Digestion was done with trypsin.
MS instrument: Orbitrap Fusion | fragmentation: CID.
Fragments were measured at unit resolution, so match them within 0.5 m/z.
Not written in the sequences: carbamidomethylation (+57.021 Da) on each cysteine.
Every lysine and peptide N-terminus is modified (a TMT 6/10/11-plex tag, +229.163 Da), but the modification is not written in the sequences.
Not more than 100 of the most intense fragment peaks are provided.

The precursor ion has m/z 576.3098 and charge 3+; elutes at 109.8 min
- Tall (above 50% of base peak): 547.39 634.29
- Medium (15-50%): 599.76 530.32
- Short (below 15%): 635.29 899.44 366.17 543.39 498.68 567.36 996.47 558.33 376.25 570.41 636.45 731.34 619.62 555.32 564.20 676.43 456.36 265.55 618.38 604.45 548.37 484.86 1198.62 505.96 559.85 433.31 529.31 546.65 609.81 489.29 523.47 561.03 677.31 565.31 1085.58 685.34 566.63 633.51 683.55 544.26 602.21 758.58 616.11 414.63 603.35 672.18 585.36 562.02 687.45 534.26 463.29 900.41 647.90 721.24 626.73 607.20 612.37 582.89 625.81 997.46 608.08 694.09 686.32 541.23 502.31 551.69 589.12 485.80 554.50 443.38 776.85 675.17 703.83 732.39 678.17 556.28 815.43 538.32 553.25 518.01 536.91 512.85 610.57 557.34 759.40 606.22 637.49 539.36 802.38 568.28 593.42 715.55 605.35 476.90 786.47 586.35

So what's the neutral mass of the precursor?
M = (m/z − 1.00728) × 3 = 1725.908 Da.

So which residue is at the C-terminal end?
Arginine (R)

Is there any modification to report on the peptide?
None.

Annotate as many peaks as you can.
489.29 -> y(3) +WQR | 802.38 -> y(6) +AIE | 899.44 -> y(7) +P | 547.39 -> y(9)(2+) +PP | 634.29 -> b(4) | 555.32 -> b(9)(2+) | 635.29 -> b(4) 13C | 900.41 -> y(7) 13C

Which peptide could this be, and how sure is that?
AEGFPPPAIEWQR - 99%